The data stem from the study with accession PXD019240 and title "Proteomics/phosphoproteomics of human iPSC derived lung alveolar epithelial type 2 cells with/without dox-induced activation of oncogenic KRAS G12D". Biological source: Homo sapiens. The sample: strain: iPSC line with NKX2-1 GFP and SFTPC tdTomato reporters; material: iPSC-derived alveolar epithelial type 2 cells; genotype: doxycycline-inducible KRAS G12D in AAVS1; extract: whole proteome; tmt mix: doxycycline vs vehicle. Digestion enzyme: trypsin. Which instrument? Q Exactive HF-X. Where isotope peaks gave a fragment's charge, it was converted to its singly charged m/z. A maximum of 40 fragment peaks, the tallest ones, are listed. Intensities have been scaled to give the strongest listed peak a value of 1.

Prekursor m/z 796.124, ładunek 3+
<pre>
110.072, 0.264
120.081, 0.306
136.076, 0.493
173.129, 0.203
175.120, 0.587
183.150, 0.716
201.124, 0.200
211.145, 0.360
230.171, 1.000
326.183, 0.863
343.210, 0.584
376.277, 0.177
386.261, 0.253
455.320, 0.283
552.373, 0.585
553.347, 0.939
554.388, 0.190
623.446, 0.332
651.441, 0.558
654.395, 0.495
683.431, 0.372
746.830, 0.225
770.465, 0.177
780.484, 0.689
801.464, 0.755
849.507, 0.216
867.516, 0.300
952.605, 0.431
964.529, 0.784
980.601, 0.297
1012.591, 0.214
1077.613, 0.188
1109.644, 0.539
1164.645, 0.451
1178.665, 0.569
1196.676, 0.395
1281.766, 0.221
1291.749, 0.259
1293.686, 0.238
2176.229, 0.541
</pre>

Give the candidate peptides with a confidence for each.
LPPK(+229.16)VESLESLYFTPIPAR
Match confidence: 99%
Close rivals: none

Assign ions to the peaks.
175.120 y1
343.210 y3
553.347 y5
654.395 y6
801.464 y7
964.529 y8
1077.613 y9
1164.645 y10
1293.686 y11
2176.229 y17
211.145 b2
980.601 b7
326.183 y3-NH3
1291.749 b10-H2O
183.150 a2
952.605 a7
173.129 internal-SL-CO
201.124 internal-SL
455.320 internal-PK(+229.16)
552.373 internal-PPK(+229.16)
554.388 internal-PK(+229.16)V
651.441 internal-PPK(+229.16)V
683.431 internal-PK(+229.16)VE
770.465 internal-PK(+229.16)VES
780.484 internal-PPK(+229.16)VE
867.516 internal-PPK(+229.16)VES
120.081 imm. F
136.076 imm. Y
230.171 intact tag

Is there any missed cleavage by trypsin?
1, namely after K4.

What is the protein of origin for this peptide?
Nuclear mitotic apparatus protein 1 (NUMA1, Q14980), residues 1763 to 1781.

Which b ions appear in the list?
b2 and b7.